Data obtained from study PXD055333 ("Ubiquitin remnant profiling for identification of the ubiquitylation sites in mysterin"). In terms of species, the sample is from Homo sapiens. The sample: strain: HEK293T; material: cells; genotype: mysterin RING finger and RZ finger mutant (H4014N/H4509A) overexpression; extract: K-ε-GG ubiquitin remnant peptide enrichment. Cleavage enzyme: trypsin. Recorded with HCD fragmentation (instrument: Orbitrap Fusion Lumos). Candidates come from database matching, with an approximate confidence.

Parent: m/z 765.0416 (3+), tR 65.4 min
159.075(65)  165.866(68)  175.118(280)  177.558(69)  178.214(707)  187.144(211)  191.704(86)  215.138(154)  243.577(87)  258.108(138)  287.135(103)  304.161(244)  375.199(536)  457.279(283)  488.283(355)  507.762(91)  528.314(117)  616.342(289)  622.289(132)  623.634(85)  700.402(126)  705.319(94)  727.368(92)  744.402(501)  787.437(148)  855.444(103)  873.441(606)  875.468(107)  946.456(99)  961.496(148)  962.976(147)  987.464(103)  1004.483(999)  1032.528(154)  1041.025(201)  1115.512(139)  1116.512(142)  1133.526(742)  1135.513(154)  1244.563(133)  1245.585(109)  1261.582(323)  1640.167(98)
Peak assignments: y1 175.118; y2 304.161; y3 375.199; y4 488.283; y5 616.342; y6 744.402; y7 873.441; y8 1004.483; y9 1133.526; y10 1261.582; b2 215.138; b3 457.279; b4 528.314; b6 700.402; b7 787.437; b9 961.496; b10 1032.528; y2-NH3 287.135; y6-NH3 727.368; y7-H2O 855.444; y8-NH3 987.464; y9-H2O 1115.512; y9-NH3 1116.512; y10-NH3 1244.563; y10-H2O++ 622.289; b10-H2O++ 507.762; a2 187.144; AS internal 159.075; QE internal 258.108
First choice: TLK[GG]ATASSSAQEMEQQLAER (prob. 0.99)
Calculated mass: 2292.1016 Da
Error: +0.6 ppm
Bonds covered: 16 of 19
Source protein: COP9 signalosome complex subunit 7b (COPS7B, Q9H9Q2)
Protein positions: 219-238
Precursor neutral mass: 2292.103 Da